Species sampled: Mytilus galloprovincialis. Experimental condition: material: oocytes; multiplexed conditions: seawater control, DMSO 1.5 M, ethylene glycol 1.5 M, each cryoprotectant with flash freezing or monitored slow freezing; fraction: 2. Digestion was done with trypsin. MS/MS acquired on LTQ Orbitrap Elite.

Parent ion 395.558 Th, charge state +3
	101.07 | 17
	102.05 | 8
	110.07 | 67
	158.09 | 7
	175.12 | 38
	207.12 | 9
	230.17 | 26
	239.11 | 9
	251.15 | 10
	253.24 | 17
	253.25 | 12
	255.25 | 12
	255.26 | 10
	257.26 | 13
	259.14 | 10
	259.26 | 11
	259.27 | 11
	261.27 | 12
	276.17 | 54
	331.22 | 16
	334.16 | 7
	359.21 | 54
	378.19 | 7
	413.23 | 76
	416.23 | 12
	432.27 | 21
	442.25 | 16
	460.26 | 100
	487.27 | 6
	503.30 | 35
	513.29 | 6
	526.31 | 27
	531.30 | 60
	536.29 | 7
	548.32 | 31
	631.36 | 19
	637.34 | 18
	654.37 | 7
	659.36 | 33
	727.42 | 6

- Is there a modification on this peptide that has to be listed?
  Yes, record a TMT 6/10/11-plex tag on the N-terminus.

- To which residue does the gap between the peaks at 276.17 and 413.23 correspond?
  Gap 137.06: histidine (H), residue mass 137.06.

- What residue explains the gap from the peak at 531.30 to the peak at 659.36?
  The gap equals 128.06 and corresponds to glutamine (Q), which has a residue mass of 128.06.

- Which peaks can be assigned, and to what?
  460.26 → b_2
413.23 → y_3
110.07 → H immonium
531.30 → b_3
359.21 → b_1
276.17 → y_2
175.12 → y_1
503.30 → a_3
659.36 → b_4
526.31 → y_4
230.17 → tag ion
432.27 → a_2
631.36 → a_4
637.34 → y_5-NH3
101.07 → Q immonium
331.22 → a_1
442.25 → b_2-H2O
259.14 → y_2-NH3
251.15 → internal IH
239.11 → internal HT
207.12 → y_3++
102.05 → E immonium
158.09 → y_1-NH3
654.37 → y_5
513.29 → b_3-H2O

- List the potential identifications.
  (+229.16)-ETAQIHTR - 0.99